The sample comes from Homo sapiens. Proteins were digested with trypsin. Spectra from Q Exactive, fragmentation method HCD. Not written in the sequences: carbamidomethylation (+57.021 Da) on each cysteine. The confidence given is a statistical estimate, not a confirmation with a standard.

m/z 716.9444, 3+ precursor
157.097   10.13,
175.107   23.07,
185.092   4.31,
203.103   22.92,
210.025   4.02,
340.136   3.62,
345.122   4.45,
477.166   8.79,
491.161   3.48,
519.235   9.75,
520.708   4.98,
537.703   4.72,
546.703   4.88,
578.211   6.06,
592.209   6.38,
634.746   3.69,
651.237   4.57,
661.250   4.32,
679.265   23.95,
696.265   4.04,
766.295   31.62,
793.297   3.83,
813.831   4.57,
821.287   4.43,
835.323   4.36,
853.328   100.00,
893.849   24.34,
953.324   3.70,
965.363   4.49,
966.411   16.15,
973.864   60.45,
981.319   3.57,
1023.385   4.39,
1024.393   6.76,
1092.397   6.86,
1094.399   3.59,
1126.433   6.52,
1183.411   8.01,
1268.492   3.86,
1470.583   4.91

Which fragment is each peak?
y4 519.235
y6 +SC 766.295
y7 +S 853.328
y8 +I 966.411
y9 +C 1126.433
y13²⁺ 813.831
y14²⁺ +C 893.849
y16²⁺ +TC 1024.393
b2 +TT 203.103
b5 +CCR 679.265
b5²⁺ 340.136
b8 +PSC 1023.385
b9 +C 1183.411
b9²⁺ 592.209
b15²⁺ 973.864
y7-H2O 835.323
b2-H2O 185.092
b3-H2O 345.122
b5-H2O 661.250
a2 175.107
int CCR 477.166

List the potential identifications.
#1 TTCCRPSCCISSCCRPS - 99%

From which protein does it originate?
Keratin-associated protein 4-3 (KRTAP4-3, Q9BYR4), residues 37 to 53.

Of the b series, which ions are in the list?
b2, b5, b8, b9 and b15.